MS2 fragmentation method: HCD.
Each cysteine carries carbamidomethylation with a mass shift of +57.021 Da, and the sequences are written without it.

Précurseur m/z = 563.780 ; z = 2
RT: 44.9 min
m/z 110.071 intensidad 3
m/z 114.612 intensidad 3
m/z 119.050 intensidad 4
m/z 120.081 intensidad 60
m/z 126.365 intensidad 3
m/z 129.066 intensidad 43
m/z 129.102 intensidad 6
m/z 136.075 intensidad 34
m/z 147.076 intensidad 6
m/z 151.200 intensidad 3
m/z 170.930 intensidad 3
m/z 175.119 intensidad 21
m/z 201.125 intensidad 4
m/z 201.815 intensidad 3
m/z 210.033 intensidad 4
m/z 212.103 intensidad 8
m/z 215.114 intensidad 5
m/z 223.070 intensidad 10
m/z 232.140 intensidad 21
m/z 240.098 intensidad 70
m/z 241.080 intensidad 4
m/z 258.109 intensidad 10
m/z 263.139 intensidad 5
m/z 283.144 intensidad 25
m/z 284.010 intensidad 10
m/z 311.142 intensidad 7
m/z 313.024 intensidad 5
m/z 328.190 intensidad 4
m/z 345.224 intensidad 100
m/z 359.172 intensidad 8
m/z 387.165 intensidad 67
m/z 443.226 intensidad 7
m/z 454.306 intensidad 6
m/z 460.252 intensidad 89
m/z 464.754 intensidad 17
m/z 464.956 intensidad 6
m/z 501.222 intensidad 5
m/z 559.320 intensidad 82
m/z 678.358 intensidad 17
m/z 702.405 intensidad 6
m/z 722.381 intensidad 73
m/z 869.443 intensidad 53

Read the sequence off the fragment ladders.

The precursor, m/z 563.780 with charge state 2+, has neutral mass 1125.545 Da.

In the y series, reading runs from the C-terminus and begins at water plus a proton (19.018):
y1 175.119: +156.101 = R
y2 232.140: +57.021 = G
y3 345.224: +113.084 = L/I
y4 460.252: +115.028 = D
y5 559.320: +99.068 = V
y6 722.381: +163.061 = Y
y7 869.443: +147.062 = F
MH+ exceeds the last y ion by 257.11, corresponding to perhaps A + W, or E + Q (order unknown)

Result: [257.11]FYVDLGR, incomplete where a mass is shown. Mass does not tell L from I, so L stands for either.

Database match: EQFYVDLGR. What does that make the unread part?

257.11 Da is EQ, whose residues add up to 257.101.
Whole peptide: calculated 1125.545 Da, measured 1125.545.

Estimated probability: 0.99
Peak assignments: imm(F) 120.08 | imm(Y) 136.08 | y1+ 175.12 | y2-NH3+ 215.11 | y2+ 232.14 | b2-H2O+ 240.10 | b2-NH3+ 241.08 | b2+ 258.11 | int. YV 263.14 | int. FY-CO 283.14 | int. FY 311.14 | y3+ 345.22 | b3-H2O+ 387.17 | y4-NH3+ 443.23 | y4+ 460.25 | y5+ 559.32 | y6+ 722.38 | y7+ 869.44